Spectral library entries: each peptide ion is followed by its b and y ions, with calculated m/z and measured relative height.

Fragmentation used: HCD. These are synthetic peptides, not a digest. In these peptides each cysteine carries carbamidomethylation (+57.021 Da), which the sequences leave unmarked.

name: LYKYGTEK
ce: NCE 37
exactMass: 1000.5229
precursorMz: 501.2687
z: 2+
masses: [147.113, 276.155, 277.155, 363.195, 363.695, 377.203, 434.225, 444.727, 568.313, 597.288, 725.383, 726.382, 888.446]
heights: [28, 12, 7, 10, 4, 16, 41, 6, 5, 100, 68, 26, 35]
label: ["y1", "y2", "b2", "y6 2+", "b6 2+", "y3", "y4", "y7 2+", "b4", "y5", "y6", "b6", "y7"]

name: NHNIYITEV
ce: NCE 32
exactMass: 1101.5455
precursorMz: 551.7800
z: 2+
masses: [118.086, 247.129, 252.109, 321.653, 348.177, 366.152, 428.719, 479.236, 642.299, 755.383, 856.431]
heights: [34, 9, 46, 7, 8, 37, 6, 87, 100, 37, 9]
label: ["y1", "y2", "b2", "b5 2+", "y3", "b3", "b7 2+", "b4", "b5", "b6", "b7"]

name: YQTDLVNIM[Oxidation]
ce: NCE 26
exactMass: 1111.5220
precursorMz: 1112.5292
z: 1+
masses: [166.053, 279.137, 292.129, 393.177, 492.249, 508.204, 605.333, 621.288, 720.356, 821.407, 834.399, 947.483, 949.466]
heights: [18, 29, 27, 63, 46, 36, 15, 62, 92, 13, 53, 100, 1]
label: ["y1", "y2", "b2", "b3", "y4", "b4", "y5", "b5", "b6", "y7", "b7", "b8", "y8"]

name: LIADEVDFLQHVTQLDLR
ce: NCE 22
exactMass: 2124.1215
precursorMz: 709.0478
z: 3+
masses: [227.175, 288.203, 298.213, 413.239, 542.282, 611.849, 641.350, 685.383, 742.896, 745.420, 792.431, 856.952, 914.465, 949.984, 1006.526]
heights: [20, 3, 4, 2, 1, 1, 1, 2, 6, 1, 7, 6, 16, 100, 3]
label: ["b2", "y2", "b3", "b4", "b5", "y10 2+", "b6", "y11 2+", "y12 2+", "y6", "y13 2+", "y14 2+", "y15 2+", "y16 2+", "y17 2+"]

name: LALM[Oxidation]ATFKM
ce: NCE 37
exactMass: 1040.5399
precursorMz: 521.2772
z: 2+
masses: [150.058, 185.128, 278.153, 298.213, 425.222, 516.285, 526.269, 597.307, 744.342, 857.426, 928.463]
heights: [33, 100, 65, 25, 26, 10, 26, 46, 41, 31, 26]
label: ["y1", "b2", "y2", "b3", "y3", "b5", "y4", "y5", "y6", "y7", "y8"]

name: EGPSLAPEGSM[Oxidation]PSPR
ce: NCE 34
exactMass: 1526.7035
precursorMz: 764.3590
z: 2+
masses: [187.071, 272.172, 284.124, 371.156, 456.257, 484.240, 487.224, 522.743, 555.277, 603.292, 671.327, 690.324, 747.345, 876.388, 973.441, 1044.478, 1157.562, 1244.594]
heights: [2, 4, 2, 4, 17, 5, 14, 2, 6, 1, 2, 1, 10, 5, 100, 37, 5, 2]
label: ["b2", "y2", "b3", "b4", "y4", "b5", "y9 2+", "y10 2+", "b6", "y5", "y13 2+", "y6", "y7", "y8", "y9", "y10", "y11", "y12"]

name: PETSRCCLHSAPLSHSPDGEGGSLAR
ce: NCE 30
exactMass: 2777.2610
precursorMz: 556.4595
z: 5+
masses: [175.119, 180.124, 223.640, 227.103, 246.156, 328.150, 359.240, 381.167, 410.178, 433.857, 446.272, 479.733, 493.911, 502.718, 503.294, 523.249, 560.315, 571.247, 607.610, 614.763, 635.295, 650.282, 678.304, 689.358, 697.311, 698.808, 746.379, 755.350, 759.332, 778.339, 798.867, 861.406, 867.396, 910.912, 958.459, 959.438, 1004.429, 1299.557]
heights: [27, 5, 14, 9, 78, 2, 70, 8, 28, 20, 56, 40, 4, 9, 40, 11, 100, 40, 28, 23, 3, 42, 21, 12, 51, 4, 23, 14, 10, 17, 21, 22, 12, 13, 25, 11, 11, 4]
label: ["y1", "y3 2+", "y4 2+", "b2", "y2", "b3", "y3", "b9 3+", "b10 3+", "b11 3+", "y4", "y10 2+", "y15 3+", "b8 2+", "y5", "y11 2+", "y6", "b9 2+", "b16 3+", "b10 2+", "y13 2+", "b11 2+", "b18 3+", "y7", "b19 3+", "b12 2+", "y8", "b13 2+", "b21 3+", "b22 3+", "b14 2+", "y9", "b15 2+", "b16 2+", "y10", "b17 2+", "b8", "b11"]

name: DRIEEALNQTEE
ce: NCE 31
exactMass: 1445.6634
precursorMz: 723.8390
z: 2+
masses: [148.060, 277.103, 357.674, 378.151, 385.219, 414.217, 471.238, 514.262, 535.267, 585.791, 643.305, 714.342, 827.426, 941.469, 1069.527, 1170.575, 1299.618]
heights: [16, 14, 5, 14, 5, 6, 9, 19, 23, 13, 30, 68, 100, 57, 47, 22, 8]
label: ["y1", "y2", "b6 2+", "y3", "b3", "b7 2+", "b8 2+", "b4", "b9 2+", "b10 2+", "b5", "b6", "b7", "b8", "b9", "b10", "b11"]

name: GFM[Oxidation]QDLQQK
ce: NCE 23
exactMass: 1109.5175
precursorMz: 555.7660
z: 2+
masses: [147.113, 205.097, 275.171, 316.174, 352.133, 403.230, 453.721, 480.191, 516.314, 527.255, 595.218, 631.341, 759.400, 836.361, 906.435, 964.419]
heights: [20, 12, 15, 2, 11, 13, 100, 6, 10, 13, 5, 20, 36, 7, 23, 9]
label: ["y1", "b2", "y2", "y5 2+", "b3", "y3", "y7 2+", "b4", "y4", "y8 2+", "b5", "y5", "y6", "b7", "y7", "b8"]

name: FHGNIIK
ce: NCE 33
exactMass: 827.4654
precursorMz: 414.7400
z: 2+
masses: [147.113, 260.197, 341.206, 342.156, 373.281, 456.199, 487.324, 544.345, 569.283, 681.404]
heights: [81, 32, 100, 12, 7, 65, 5, 77, 79, 15]
label: ["y1", "y2", "y6 2+", "b3", "y3", "b4", "y4", "y5", "b5", "y6"]

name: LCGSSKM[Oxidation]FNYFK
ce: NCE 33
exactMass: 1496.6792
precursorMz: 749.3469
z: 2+
masses: [147.113, 274.122, 294.181, 331.143, 418.175, 457.245, 571.287, 612.790, 633.302, 692.805, 718.356, 780.338, 865.391, 927.406, 993.486, 1041.449, 1080.518, 1167.550, 1204.513, 1224.572, 1384.602]
heights: [78, 86, 100, 24, 7, 29, 29, 25, 12, 86, 31, 8, 27, 10, 10, 12, 22, 14, 13, 67, 7]
label: ["y1", "b2", "y2", "b3", "b4", "y3", "y4", "y10 2+", "b6", "y11 2+", "y5", "b7", "y6", "b8", "y7", "b9", "y8", "y9", "b10", "y10", "y11"]

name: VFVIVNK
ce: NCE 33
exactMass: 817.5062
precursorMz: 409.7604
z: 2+
masses: [147.113, 247.144, 261.156, 346.213, 360.224, 459.297, 473.308, 572.377, 719.445]
heights: [35, 74, 100, 6, 99, 4, 52, 66, 29]
label: ["y1", "b2", "y2", "b3", "y3", "b4", "y4", "y5", "y6"]

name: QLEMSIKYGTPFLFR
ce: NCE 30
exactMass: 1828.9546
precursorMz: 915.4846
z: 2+
masses: [175.119, 242.150, 322.187, 371.193, 502.233, 564.814, 589.265, 664.872, 679.393, 702.349, 730.392, 780.440, 794.913, 837.462, 851.455, 993.507, 1000.525, 1128.620, 1241.704, 1328.736, 1459.777, 1588.819]
heights: [13, 20, 7, 30, 7, 7, 7, 7, 27, 3, 20, 10, 27, 63, 10, 10, 100, 77, 20, 33, 17, 17]
label: ["y1", "b2", "y2", "b3", "b4", "y9 2+", "b5", "y11 2+", "y5", "b6", "y12 2+", "y6", "y13 2+", "y7", "y14 2+", "b8", "y8", "y9", "y10", "y11", "y12", "y13"]

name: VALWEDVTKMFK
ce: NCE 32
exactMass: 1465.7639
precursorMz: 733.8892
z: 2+
masses: [147.113, 171.113, 284.197, 294.181, 425.222, 434.733, 470.276, 499.255, 553.317, 592.294, 599.319, 648.836, 654.364, 684.355, 714.346, 753.433, 813.414, 868.460, 914.462, 997.502, 1042.557, 1173.597, 1183.582, 1296.666, 1320.666, 1367.703]
heights: [19, 74, 34, 20, 19, 1, 12, 3, 16, 45, 9, 41, 25, 20, 7, 20, 2, 53, 2, 100, 1, 6, 78, 18, 3, 4]
label: ["y1", "b2", "b3", "y2", "y3", "y7 2+", "b4", "y8 2+", "y4", "y9 2+", "b5", "y10 2+", "y5", "y11 2+", "b6", "y6", "b7", "y7", "b8", "y8", "b9", "b10", "y9", "y10", "b11", "y11"]